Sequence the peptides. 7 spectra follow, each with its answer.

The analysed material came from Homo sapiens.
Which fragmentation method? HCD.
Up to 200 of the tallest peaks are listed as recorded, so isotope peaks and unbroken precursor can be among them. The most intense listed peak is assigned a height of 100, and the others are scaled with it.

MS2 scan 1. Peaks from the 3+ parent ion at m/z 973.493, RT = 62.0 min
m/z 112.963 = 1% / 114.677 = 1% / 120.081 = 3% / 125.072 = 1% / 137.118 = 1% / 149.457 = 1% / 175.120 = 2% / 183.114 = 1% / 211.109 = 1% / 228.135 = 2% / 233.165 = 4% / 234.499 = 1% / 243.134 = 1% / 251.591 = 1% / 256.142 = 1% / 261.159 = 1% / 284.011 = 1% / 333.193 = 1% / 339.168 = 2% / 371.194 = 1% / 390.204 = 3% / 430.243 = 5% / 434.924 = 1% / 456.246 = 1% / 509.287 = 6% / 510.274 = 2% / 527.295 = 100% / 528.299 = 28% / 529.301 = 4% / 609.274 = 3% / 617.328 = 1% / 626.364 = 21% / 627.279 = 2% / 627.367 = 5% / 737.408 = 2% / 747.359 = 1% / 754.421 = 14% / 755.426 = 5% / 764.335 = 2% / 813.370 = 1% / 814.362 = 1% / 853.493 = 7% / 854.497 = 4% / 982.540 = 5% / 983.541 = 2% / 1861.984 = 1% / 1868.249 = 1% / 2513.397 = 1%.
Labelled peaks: {"175.120": "y1 +R", "333.193": "y3 +GT", "430.243": "y4 +P", "527.295": "y5 +P", "626.364": "y6 +V", "754.421": "y7 +Q", "853.493": "y8 +V", "982.540": "y9 +E", "813.370": "b7", "509.287": "y5-H2O", "510.274": "y5-NH3", "609.274": "b6-H2O", "228.135": "a3", "233.165": "internal FI-CO", "243.134": "internal LE", "261.159": "internal FI", "390.204": "internal FIE", "456.246": "internal EVQV", "120.081": "imm. F", "528.299": "y5 M+1", "529.301": "y5 M+2", "627.367": "y6 M+1", "755.426": "y7 M+1", "854.497": "y8 M+1", "983.541": "y9 M+1"}
Likeliest peptide: GTPWGQWYQTLEEVFIEVQVPPGTR selected as M+1
ID confidence: good, 90%
Modifications: none
Theoretical neutral mass: 2916.4446 Da
Intensity explained: 89%

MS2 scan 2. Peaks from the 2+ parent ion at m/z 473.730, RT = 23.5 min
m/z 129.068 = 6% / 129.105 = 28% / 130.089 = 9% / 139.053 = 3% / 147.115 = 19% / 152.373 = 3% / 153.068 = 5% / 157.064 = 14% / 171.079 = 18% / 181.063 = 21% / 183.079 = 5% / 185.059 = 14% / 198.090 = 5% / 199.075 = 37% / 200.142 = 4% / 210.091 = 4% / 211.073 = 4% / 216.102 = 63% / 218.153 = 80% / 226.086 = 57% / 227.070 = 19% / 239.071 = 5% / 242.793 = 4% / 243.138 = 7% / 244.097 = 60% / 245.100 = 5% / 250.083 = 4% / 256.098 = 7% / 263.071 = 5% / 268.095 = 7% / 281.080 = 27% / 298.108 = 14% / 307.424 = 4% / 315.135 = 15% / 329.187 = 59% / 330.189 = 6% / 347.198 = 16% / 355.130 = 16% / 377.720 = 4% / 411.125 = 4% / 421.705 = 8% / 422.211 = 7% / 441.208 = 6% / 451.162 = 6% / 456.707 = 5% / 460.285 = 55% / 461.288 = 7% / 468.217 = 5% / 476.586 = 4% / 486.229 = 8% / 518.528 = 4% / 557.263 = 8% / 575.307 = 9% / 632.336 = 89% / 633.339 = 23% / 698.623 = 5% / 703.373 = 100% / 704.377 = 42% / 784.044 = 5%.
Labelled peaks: {"147.115": "y1 +K", "218.153": "y2 +A", "347.198": "y3 +E", "460.285": "y4 +I", "575.307": "y5 +D", "632.336": "y6 +G", "703.373": "y7 +A", "244.097": "b2 +NE", "315.135": "b3 +A", "129.105": "y1-H2O", "130.089": "y1-NH3", "200.142": "y2-H2O", "329.187": "y3-H2O", "226.086": "b2-H2O", "227.070": "b2-NH3", "298.108": "b3-NH3", "355.130": "b4-NH3", "216.102": "a2", "129.068": "internal AG", "243.138": "internal IE", "245.100": "b2 M+1", "330.189": "y3-H2O M+1", "461.288": "y4 M+1", "633.339": "y6 M+1", "704.377": "y7 M+1"}
Likeliest peptide: NEAGDIEAK
ID confidence: firm, 99%
Modifications: none
Theoretical neutral mass: 945.4403 Da
Intensity explained: 75%

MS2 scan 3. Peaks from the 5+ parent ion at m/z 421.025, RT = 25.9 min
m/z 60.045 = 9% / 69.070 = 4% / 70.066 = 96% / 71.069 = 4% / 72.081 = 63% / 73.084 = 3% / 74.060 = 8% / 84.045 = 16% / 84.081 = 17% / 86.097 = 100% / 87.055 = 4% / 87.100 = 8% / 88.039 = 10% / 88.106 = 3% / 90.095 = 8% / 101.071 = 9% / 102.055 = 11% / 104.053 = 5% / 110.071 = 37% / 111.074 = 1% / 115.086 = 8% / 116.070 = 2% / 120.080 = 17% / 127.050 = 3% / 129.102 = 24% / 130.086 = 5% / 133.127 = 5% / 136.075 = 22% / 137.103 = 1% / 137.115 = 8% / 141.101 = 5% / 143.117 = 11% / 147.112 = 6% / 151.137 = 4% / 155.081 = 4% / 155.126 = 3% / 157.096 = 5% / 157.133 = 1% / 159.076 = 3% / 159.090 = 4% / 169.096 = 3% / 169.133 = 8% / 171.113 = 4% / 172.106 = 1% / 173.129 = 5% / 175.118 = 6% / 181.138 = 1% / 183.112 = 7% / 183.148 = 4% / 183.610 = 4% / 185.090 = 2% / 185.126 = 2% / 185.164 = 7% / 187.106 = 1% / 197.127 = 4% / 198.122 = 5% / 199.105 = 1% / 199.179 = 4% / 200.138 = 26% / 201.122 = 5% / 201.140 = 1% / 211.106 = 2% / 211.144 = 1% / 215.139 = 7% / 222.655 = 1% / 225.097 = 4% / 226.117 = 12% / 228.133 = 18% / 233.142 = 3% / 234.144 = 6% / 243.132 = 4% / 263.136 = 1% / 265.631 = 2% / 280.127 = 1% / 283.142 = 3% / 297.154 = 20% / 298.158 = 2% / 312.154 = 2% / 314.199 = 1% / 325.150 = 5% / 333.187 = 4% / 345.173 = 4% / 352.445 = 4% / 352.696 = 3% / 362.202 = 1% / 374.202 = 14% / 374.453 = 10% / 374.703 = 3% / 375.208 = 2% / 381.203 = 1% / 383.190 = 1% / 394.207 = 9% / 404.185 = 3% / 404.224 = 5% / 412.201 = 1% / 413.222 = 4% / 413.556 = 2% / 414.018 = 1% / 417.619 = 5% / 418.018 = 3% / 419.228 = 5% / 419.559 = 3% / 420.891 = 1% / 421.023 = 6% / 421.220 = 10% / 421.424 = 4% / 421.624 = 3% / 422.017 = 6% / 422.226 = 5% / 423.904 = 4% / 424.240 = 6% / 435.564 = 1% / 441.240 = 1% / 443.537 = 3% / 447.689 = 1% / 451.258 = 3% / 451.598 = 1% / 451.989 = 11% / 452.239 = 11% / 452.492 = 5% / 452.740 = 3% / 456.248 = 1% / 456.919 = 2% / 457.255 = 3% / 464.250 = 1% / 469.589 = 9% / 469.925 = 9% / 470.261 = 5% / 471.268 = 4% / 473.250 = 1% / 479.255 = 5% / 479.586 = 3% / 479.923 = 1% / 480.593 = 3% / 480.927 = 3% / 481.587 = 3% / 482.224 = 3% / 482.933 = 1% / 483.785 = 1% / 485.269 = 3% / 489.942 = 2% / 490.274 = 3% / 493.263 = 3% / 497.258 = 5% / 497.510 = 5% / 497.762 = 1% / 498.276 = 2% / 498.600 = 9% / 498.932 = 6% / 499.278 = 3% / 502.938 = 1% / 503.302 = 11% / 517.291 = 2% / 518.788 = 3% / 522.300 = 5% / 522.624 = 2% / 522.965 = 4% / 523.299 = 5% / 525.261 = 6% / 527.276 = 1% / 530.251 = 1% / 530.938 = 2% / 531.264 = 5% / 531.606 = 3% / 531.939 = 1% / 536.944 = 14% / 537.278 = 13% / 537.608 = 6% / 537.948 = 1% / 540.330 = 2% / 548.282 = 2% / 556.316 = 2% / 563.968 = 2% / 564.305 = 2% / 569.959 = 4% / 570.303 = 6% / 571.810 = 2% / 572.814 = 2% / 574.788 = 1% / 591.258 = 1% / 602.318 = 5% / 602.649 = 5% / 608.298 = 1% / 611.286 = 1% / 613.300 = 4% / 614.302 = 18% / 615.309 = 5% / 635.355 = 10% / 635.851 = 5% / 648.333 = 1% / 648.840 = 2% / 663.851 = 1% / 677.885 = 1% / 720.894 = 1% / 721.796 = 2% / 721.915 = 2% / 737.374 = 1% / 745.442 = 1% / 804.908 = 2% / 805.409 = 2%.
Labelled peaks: {"147.112": "y1 +K", "74.060": "y1^2", "234.144": "y2 +S", "362.202": "y3 +Q", "525.261": "y4 +Y", "263.136": "y4^2", "635.355": "y11^2", "423.904": "y11^3", "469.589": "y12^3 +H", "498.600": "y13^3 +S", "804.908": "y14^2 +D", "536.944": "y14^3", "569.959": "y15^3 +V", "602.318": "y16^3 +P", "226.117": "b2 +PQ", "297.154": "b3 +A", "394.207": "b4 +P", "608.298": "b6 +VD", "663.851": "b13^2", "129.102": "y1-H2O", "130.086": "y1-NH3", "345.173": "y3-NH3", "280.127": "b3-NH3", "198.122": "a2", "417.619": "parent-NH3^5", "421.023": "parent^5", "141.101": "internal AP-CO", "143.117": "internal GL-CO", "157.133": "internal AL-CO", "169.096": "internal AP", "169.133": "internal PV-CO", "171.113": "internal GL", "185.126": "internal AL", "197.127": "internal PV", "225.097": "internal SH", "312.154": "internal PVD", "383.190": "internal APVD", "60.045": "imm. S", "70.066": "imm. P", "72.081": "imm. V", "84.045": "imm. Q-NH3", "84.081": "imm. K-NH3", "86.097": "imm. L/I", "88.039": "imm. D", "101.071": "imm. Q", "110.071": "imm. H", "136.075": "imm. Y", "71.069": "imm. P M+1", "73.084": "imm. V M+1", "87.100": "imm. L/I M+1", "111.074": "imm. H M+1", "298.158": "b3 M+1", "424.240": "y11^3 M+1", "469.925": "y12^3 M+1", "470.261": "y12^3 M+2", "498.932": "y13^3 M+1", "537.278": "y14^3 M+1", "537.608": "y14^3 M+2", "537.948": "y14^3 M+3", "602.649": "y16^3 M+1", "635.851": "y11^2 M+1", "805.409": "y14^2 M+1"}
Likeliest peptide: PQAPVDSHGLRPALHYQSK
ID confidence: firm, 99%
Modifications: none
Theoretical neutral mass: 2100.0865 Da
Intensity explained: 56%

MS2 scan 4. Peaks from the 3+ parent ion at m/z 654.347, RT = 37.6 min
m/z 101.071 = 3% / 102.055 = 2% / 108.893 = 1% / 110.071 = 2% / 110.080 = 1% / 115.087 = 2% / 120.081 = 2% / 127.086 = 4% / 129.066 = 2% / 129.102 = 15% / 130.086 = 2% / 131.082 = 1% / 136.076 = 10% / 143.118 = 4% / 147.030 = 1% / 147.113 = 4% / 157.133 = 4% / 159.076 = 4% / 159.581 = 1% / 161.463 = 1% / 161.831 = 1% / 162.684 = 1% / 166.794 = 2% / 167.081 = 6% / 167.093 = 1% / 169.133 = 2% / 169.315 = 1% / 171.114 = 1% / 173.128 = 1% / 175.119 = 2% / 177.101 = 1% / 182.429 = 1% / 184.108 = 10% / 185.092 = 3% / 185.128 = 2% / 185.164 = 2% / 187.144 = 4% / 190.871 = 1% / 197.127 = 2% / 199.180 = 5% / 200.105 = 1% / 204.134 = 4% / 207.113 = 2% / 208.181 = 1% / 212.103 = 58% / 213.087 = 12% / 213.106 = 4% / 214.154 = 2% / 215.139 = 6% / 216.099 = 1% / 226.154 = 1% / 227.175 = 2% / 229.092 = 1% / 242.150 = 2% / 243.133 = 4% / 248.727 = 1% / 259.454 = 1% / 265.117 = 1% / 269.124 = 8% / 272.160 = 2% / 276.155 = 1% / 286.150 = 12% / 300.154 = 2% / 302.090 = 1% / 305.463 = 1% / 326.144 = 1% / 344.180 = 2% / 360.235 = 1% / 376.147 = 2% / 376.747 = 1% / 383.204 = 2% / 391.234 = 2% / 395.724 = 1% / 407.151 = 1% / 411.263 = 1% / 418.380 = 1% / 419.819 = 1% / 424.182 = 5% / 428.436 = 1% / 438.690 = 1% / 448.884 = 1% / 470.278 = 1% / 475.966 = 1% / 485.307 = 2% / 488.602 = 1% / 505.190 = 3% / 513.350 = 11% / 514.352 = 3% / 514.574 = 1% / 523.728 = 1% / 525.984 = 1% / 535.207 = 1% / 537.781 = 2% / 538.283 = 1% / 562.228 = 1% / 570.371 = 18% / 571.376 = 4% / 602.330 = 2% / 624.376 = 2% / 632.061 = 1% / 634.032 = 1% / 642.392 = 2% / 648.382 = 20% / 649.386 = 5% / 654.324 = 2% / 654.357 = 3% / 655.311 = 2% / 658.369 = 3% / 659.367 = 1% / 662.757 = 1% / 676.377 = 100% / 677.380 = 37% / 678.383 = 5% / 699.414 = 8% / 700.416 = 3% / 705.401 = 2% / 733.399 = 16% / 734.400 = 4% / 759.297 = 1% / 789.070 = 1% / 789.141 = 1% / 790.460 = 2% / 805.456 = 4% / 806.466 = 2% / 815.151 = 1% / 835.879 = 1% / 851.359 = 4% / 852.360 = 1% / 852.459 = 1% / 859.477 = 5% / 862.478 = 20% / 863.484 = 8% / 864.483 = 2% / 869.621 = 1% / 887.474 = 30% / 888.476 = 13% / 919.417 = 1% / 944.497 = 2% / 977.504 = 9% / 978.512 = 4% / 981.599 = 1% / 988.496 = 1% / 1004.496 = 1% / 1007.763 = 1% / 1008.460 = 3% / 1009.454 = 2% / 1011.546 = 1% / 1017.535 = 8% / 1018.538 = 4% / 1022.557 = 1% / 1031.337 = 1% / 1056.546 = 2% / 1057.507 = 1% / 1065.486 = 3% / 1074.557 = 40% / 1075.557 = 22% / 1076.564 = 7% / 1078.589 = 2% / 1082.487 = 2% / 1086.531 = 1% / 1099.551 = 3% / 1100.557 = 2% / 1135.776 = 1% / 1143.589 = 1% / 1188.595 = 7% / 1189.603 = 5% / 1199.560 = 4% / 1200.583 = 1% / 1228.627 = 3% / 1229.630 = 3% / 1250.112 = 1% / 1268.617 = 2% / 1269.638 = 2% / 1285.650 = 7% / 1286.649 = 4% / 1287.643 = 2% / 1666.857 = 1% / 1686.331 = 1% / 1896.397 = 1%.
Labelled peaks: {"204.134": "y2 +KG", "360.235": "y3 +R", "570.371": "y5 +PI", "699.414": "y6 +E", "862.478": "y7 +Y", "977.504": "y8 +D", "1074.557": "y9 +P", "537.781": "y9^2", "1188.595": "y10 +N", "1285.650": "y11 +P", "286.150": "b2 +ER", "383.204": "b3 +P", "676.377": "b6 +PPV", "887.474": "b8 +PN", "1099.551": "b10 +PD", "1056.546": "y9-H2O", "1268.617": "y11-NH3", "269.124": "b2-NH3", "658.369": "b6-H2O", "102.055": "a1", "648.382": "a6", "859.477": "a8", "169.133": "internal PV-CO", "184.108": "internal PN-CO", "185.092": "internal PD-CO", "197.127": "internal PV", "212.103": "internal PN", "213.087": "internal PD", "376.147": "internal PDY", "391.234": "internal PPPV", "424.182": "internal PNPD", "505.190": "internal PDYE", "602.330": "internal PPPVPN", "136.076": "imm. Y", "213.106": "internal PN M+1", "538.283": "y9^2 M+1", "571.376": "y5 M+1", "649.386": "a6 M+1", "659.367": "b6-H2O M+1", "677.380": "b6 M+1", "678.383": "b6 M+2", "700.416": "y6 M+1", "863.484": "y7 M+1", "864.483": "y7 M+2", "888.476": "b8 M+1", "978.512": "y8 M+1", "1075.557": "y9 M+1", "1076.564": "y9 M+2", "1100.557": "b10 M+1", "1189.603": "y10 M+1", "1286.649": "y11 M+1", "1287.643": "y11 M+2"}
Likeliest peptide: ERPPPVPNPDYEPIRKG
ID confidence: firm, 99%
Modifications: none
Theoretical neutral mass: 1960.0167 Da
Intensity explained: 66%

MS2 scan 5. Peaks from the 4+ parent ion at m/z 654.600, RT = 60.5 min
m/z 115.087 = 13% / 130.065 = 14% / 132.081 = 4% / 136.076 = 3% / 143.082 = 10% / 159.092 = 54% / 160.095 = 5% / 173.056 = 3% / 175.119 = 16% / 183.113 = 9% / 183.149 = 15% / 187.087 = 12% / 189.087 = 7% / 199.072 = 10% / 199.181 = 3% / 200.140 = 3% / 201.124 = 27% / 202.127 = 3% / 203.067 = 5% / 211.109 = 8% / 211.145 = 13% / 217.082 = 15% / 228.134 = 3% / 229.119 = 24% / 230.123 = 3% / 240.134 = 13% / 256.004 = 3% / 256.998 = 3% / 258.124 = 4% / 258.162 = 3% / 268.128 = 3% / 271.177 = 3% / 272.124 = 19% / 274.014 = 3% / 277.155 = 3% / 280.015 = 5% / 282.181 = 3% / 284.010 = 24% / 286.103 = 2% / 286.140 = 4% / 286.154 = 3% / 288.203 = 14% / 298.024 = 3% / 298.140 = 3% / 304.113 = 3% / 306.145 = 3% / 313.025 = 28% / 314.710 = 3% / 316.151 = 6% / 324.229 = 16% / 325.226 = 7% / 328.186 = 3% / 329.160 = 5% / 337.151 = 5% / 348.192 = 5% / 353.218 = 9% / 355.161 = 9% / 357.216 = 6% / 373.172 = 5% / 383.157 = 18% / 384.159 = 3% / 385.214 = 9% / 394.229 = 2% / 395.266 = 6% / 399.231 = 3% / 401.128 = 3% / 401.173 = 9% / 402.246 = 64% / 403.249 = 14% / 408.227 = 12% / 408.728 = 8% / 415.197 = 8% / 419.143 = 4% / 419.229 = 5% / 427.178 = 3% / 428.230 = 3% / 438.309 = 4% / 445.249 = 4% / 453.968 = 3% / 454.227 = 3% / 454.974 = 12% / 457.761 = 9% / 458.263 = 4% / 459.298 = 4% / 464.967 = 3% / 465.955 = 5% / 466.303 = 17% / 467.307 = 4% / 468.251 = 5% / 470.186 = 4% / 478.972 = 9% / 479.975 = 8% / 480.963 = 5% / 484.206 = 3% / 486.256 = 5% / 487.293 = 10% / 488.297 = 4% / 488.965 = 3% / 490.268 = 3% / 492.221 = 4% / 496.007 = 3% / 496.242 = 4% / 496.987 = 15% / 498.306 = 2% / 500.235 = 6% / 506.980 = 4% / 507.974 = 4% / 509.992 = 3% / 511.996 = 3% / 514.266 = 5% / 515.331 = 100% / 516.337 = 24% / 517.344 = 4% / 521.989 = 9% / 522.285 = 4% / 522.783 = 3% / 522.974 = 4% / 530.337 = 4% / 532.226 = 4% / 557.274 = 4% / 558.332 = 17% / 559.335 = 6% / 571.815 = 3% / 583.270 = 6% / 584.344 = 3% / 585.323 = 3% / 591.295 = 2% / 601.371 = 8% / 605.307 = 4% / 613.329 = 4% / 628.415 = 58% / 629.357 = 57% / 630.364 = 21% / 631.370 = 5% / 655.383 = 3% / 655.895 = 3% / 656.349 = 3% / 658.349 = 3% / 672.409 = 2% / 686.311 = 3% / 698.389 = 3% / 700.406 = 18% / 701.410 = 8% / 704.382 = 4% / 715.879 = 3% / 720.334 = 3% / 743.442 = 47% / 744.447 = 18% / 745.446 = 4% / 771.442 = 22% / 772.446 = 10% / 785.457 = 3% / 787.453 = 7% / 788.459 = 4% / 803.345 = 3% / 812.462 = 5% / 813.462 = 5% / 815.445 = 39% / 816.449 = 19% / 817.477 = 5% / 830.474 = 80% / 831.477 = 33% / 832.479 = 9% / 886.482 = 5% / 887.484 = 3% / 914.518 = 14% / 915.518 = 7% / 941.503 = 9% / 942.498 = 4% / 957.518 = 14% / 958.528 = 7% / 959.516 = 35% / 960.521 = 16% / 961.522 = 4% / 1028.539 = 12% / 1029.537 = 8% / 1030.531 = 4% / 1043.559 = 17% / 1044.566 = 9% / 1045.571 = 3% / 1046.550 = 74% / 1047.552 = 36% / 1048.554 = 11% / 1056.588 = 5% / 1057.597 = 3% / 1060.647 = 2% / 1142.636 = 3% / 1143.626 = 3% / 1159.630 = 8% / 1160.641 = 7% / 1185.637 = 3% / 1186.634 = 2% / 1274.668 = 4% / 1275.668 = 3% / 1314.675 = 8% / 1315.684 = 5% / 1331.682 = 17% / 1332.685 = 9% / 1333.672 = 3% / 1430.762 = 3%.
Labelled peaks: {"175.119": "y1 +R", "288.203": "y2 +L", "402.246": "y3 +N", "515.331": "y4 +L", "628.415": "y5 +L", "314.710": "y5^2", "743.442": "y6 +D", "830.474": "y7 +S", "959.516": "y8 +E", "1046.550": "y9 +S", "1159.630": "y10 +I", "1274.668": "y11 +D", "1331.682": "y12 +G", "1430.762": "y13 +V", "715.879": "y13^2", "143.082": "b2 +AA", "240.134": "b3 +P", "353.218": "b4 +I", "466.303": "b5 +L", "700.406": "b7 +YA", "771.442": "b8 +A", "957.518": "b9 +W", "1056.588": "b10 +V", "1185.637": "b11 +E", "271.177": "y2-NH3", "498.306": "y4-NH3", "812.462": "y7-H2O", "941.503": "y8-H2O", "1028.539": "y9-H2O", "115.087": "a2", "325.226": "a4", "438.309": "a5", "672.409": "a7", "173.056": "internal GD", "183.113": "internal IS-H2O", "183.149": "internal PI-CO", "189.087": "internal SE-CO", "199.072": "internal SE-H2O", "200.140": "internal LN-CO", "201.124": "internal IS", "203.067": "internal SD", "211.109": "internal VE-H2O", "211.145": "internal PI", "217.082": "internal SE", "228.134": "internal LN", "229.119": "internal VE", "258.124": "internal AW", "258.162": "internal WV-CO", "268.128": "internal EVG-H2O", "272.124": "internal VGD", "277.155": "internal LY", "282.181": "internal API", "286.103": "internal SES-H2O", "286.140": "internal EVG", "286.154": "internal WV", "298.140": "internal DIS-H2O", "304.113": "internal SES", "306.145": "internal YAA", "316.151": "internal DIS", "324.229": "internal PIL", "328.186": "internal VEV", "329.160": "internal AAW", "348.192": "internal LYA", "373.172": "internal GDIS", "395.266": "internal APIL", "415.197": "internal WVE", "419.143": "internal SESD", "419.229": "internal LYAA", "428.230": "internal AAWV", "487.293": "internal PILY", "492.221": "internal YAAW", "514.266": "internal WVEV", "558.332": "internal PILYA", "136.076": "imm. Y", "159.092": "imm. W", "160.095": "imm. W M+1", "202.127": "internal IS M+1", "230.123": "internal VE M+1", "403.249": "y3 M+1", "467.307": "b5 M+1", "488.297": "internal PILY M+1", "516.337": "y4 M+1", "517.344": "y4 M+2", "559.335": "internal PILYA M+1", "701.410": "b7 M+1", "744.447": "y6 M+1", "745.446": "y6 M+2", "772.446": "b8 M+1", "813.462": "y7-H2O M+1", "831.477": "y7 M+1", "832.479": "y7 M+2", "942.498": "y8-H2O M+1", "958.528": "b9 M+1", "960.521": "y8 M+1", "961.522": "y8 M+2", "1029.537": "y9-H2O M+1", "1047.552": "y9 M+1", "1048.554": "y9 M+2", "1057.597": "b10 M+1", "1160.641": "y10 M+1", "1186.634": "b11 M+1", "1275.668": "y11 M+1", "1332.685": "y12 M+1"}
Likeliest peptide: AAPILYAAWVEVGDISESDLLNLR
ID confidence: firm, 99%
Modifications: none
Theoretical neutral mass: 2614.3643 Da
Intensity explained: 66%

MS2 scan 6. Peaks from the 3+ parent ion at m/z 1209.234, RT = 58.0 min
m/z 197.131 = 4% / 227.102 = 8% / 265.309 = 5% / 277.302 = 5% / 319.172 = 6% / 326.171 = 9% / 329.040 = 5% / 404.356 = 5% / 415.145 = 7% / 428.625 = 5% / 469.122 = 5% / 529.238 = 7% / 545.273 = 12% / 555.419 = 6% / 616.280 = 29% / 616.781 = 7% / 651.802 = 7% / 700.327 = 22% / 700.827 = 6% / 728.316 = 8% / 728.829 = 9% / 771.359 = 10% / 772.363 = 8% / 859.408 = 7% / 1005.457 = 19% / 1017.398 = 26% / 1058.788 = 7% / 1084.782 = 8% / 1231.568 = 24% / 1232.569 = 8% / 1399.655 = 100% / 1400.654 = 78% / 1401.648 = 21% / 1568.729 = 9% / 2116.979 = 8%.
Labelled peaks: {"319.172": "y3 +SGR", "545.273": "y5 +PE", "771.359": "y7 +PE", "1005.457": "y9 +FS", "1231.568": "y11 +PE", "616.280": "y11^2", "651.802": "y12^2 +A", "1399.655": "y13 +P", "700.327": "y13^2", "1017.398": "b10", "1568.729": "b15", "227.102": "internal PE", "326.171": "internal PVE", "616.781": "y11^2 M+1", "700.827": "y13^2 M+1", "772.363": "y7 M+1", "1232.569": "y11 M+1", "1400.654": "y13 M+1", "1401.648": "y13 M+2"}
Likeliest peptide: NQNGWSGDSAPVELILSDETLPAPEFSPEPESGR
ID confidence: good, 90%
Modifications: none
Theoretical neutral mass: 3624.6856 Da
Intensity explained: 80%

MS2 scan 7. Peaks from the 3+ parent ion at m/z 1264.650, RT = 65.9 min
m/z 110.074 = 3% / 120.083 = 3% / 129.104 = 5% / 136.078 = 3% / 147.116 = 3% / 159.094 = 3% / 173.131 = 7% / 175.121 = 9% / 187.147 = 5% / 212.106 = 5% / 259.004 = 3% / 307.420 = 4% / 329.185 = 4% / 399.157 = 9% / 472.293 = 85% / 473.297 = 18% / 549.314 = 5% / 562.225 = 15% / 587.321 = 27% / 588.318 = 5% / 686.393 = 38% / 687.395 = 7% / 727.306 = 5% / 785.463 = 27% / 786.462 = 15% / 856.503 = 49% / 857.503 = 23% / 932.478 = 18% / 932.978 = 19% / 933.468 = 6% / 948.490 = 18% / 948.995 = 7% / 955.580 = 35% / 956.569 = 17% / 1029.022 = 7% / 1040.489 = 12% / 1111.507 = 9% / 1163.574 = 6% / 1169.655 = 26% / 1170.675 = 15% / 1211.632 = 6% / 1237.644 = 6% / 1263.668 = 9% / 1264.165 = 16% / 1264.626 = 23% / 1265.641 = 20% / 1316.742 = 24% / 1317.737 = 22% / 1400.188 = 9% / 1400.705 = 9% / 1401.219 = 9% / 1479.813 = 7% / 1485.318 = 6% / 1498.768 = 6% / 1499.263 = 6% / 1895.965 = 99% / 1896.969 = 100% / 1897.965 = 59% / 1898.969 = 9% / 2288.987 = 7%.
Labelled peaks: {"175.121": "y1 +R", "472.293": "y4 +PVT", "587.321": "y5 +D", "686.393": "y6 +V", "785.463": "y7 +V", "856.503": "y8 +A", "955.580": "y9 +V", "1169.655": "y11 +DV", "1316.742": "y12 +F", "1479.813": "y13 +Y", "1895.965": "y17", "948.490": "y17^2", "1498.768": "b12-NH3", "110.074": "imm. H", "120.083": "imm. F", "136.078": "imm. Y", "473.297": "y4 M+1", "687.395": "y6 M+1", "786.462": "y7 M+1", "857.503": "y8 M+1", "948.995": "y17^2 M+1", "1317.737": "y12 M+1", "1896.969": "y17 M+1", "1897.965": "y17 M+2", "1898.969": "y17 M+3"}
Likeliest peptide: (carb)-QFFEDRHSAIKLRPKEGETYFDVVAVVDPVTR
ID confidence: good, 85%
Modifications: carbamylation on the N-terminus
Theoretical neutral mass: 3790.9431 Da
Intensity explained: 70%